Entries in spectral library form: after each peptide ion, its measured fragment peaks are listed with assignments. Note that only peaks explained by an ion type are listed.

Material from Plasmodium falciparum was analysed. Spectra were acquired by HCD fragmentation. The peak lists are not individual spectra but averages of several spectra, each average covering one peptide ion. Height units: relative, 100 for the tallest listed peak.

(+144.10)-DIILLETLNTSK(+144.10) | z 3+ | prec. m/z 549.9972
1) 102.055[16.81] "imm. E"
2) 145.109[14.18] "intact tag"
3) 187.145[17.11] "internal-TL-CO"
4) 215.140[7.30] "internal-TL"
5) 216.099[6.87] "internal-NT"
6) 228.135[5.04] "internal-LN"
7) 243.135[7.64] "internal-LE"
8) 260.138[15.20] "b1+"
9) 288.169[6.47] "y4-H2O++"
10) 291.217[72.71] "y1+"
11) 345.227[17.19] "a2+"
12) 373.223[45.68] "b2+"
13) 378.249[54.98] "y2+"
14) 458.313[13.75] "a3+"
15) 461.288[5.10] "y3-H2O+"
16) 479.298[35.96] "y3+"
17) 486.307[98.73] "b3+"
18) 571.397[6.99] "a4+"
19) 575.331[17.99] "y4-H2O+"
20) 576.315[28.12] "y4-NH3+"
21) 593.342[52.69] "y4+"
22) 599.392[100.00] "b4+"
23) 706.427[7.43] "y5+"
24) 712.477[27.00] "b5+"
25) 841.521[14.66] "b6+"
26) 924.559[10.27] "b7-H2O+"
Assignment confidence: 0.99

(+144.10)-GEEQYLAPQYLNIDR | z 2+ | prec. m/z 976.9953
1) 136.076[17.46] "imm. Y"
2) 145.108[13.44] "intact tag"
3) 158.092[4.58] "y1-NH3+"
4) 174.135[8.70] "a1+"
5) 175.119[40.50] "y1+"
6) 200.139[5.20] "internal-LN-CO"
7) 202.130[13.34] "b1+"
8) 226.119[16.15] "internal-PQ"
9) 228.135[8.95] "internal-LN"
10) 258.108[4.02] "internal-EQ"
11) 273.119[5.68] "y2-NH3+"
12) 290.146[5.75] "y2+"
13) 303.178[18.02] "a2+"
14) 331.173[29.96] "b2+"
15) 389.182[12.76] "internal-PQY"
16) 391.197[4.48] "internal-YLN"
17) 403.229[4.74] "y3+"
18) 432.221[15.92] "a3+"
19) 460.216[60.99] "b3+"
20) 500.245[5.14] "y4-NH3+"
21) 502.266[8.03] "internal-PQYL"
22) 517.273[9.39] "y4+"
23) 560.279[15.09] "a4+"
24) 570.263[4.99] "b4-H2O+"
25) 588.274[100.00] "b4+"
26) 616.309[4.78] "internal-PQYLN"
27) 630.358[8.07] "y5+"
28) 723.343[27.27] "a5+"
29) 733.326[4.43] "b5-H2O+"
30) 734.315[3.31] "b5-NH3+"
31) 751.338[59.77] "b5+"
32) 793.421[6.42] "y6+"
33) 836.429[6.32] "a6+"
34) 864.422[30.59] "b6+"
35) 921.478[4.41] "y7+"
36) 935.458[19.23] "b7+"
37) 968.481[3.66] "prec-NH3++"
38) 1001.508[4.26] "y8-NH3+"
39) 1018.531[59.77] "y8+"
40) 1072.551[3.44] "y9-NH3+"
41) 1089.568[30.81] "y9+"
42) 1202.653[17.43] "y10+"
43) 1365.711[10.76] "y11+"
44) 1476.748[3.96] "y12-NH3+"
45) 1493.779[5.63] "y12+"
Assignment confidence: 0.99

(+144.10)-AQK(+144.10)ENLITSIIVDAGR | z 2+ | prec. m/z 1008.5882
1) 145.108[7.65] "intact tag"
2) 158.092[4.40] "y1-NH3+"
3) 175.119[16.47] "y1+"
4) 216.146[4.82] "b1+"
5) 232.141[7.54] "y2+"
6) 286.153[4.63] "y3-NH3+"
7) 303.178[100.00] "y3+"
8) 344.206[5.68] "b2+"
9) 401.178[4.22] "y4-NH3+"
10) 418.205[13.64] "y4+"
11) 470.258[9.16] "internal-ENLI"
12) 517.274[14.99] "y5+"
13) 588.410[7.36] "a3+"
14) 593.859[5.53] "b8++"
15) 616.404[20.06] "b3+"
16) 630.359[14.64] "y6+"
17) 637.374[13.93] "b9++"
18) 684.911[11.95] "b10-H2O++"
19) 717.453[5.57] "a4+"
20) 743.442[8.66] "y7+"
21) 745.447[23.62] "b4+"
22) 830.476[13.07] "y8+"
23) 836.993[12.97] "y14++"
24) 857.504[8.39] "b13++"
25) 859.490[25.91] "b5+"
26) 892.013[6.68] "y15-H2O++"
27) 892.512[12.47] "y15-NH3++"
28) 901.021[11.81] "y15++"
29) 931.523[30.78] "y9+"
30) 944.574[12.94] "a6+"
31) 972.574[25.75] "b6+"
32) 999.584[23.66] "prec-H2O++"
33) 1000.080[44.44] "prec-NH3++"
34) 1044.607[21.55] "y10+"
35) 1085.659[20.23] "b7+"
36) 1157.691[10.45] "y11+"
37) 1255.727[4.29] "b9-H2O+"
38) 1271.735[20.42] "y12+"
39) 1368.815[5.41] "b10-H2O+"
40) 1400.777[15.25] "y13+"
41) 1499.900[6.05] "b11+"
Assignment confidence: 0.99